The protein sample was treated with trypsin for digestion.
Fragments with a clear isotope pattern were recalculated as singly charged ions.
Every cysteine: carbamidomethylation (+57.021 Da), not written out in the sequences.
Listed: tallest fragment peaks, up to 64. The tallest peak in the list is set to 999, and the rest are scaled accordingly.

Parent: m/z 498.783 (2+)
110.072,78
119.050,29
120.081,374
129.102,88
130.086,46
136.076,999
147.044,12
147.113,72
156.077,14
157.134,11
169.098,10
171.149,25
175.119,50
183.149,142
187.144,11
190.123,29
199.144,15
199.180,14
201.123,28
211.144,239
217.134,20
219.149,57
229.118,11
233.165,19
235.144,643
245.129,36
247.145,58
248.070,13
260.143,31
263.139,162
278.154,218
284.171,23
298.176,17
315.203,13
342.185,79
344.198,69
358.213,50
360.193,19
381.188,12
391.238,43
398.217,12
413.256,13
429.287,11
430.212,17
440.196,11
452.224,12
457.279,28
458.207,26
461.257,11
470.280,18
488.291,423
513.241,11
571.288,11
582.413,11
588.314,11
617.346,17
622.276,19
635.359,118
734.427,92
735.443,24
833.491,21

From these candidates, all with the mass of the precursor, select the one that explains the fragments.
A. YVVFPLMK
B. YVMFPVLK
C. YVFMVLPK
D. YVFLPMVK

The peptide is YVVFPLMK (A). Matching b and y ions: 8 for A, 4 for B, 4 for C and 4 for D.

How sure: high, 99%
Ions assigned: 147.113 = y1 +K, 278.154 = y2 +M, 391.238 = y3 +L, 488.291 = y4 +P, 635.359 = y5 +F, 734.427 = y6 +V, 833.491 = y7 +V, 263.139 = b2 +YV, 129.102 = y1-H2O, 130.086 = y1-NH3, 260.143 = y2-H2O, 470.280 = y4-H2O, 245.129 = b2-H2O, 344.198 = b3-H2O, 588.314 = b5-H2O, 235.144 = a2, 171.149 = VV-CO internal, 183.149 = PL-CO internal, 199.144 = VV internal, 211.144 = PL internal, 219.149 = VF-CO internal, 247.145 = VF internal, 342.185 = PLM internal, 358.213 = FPL internal, 457.279 = VFPL internal, 120.081 = imm. F, 136.076 = imm. Y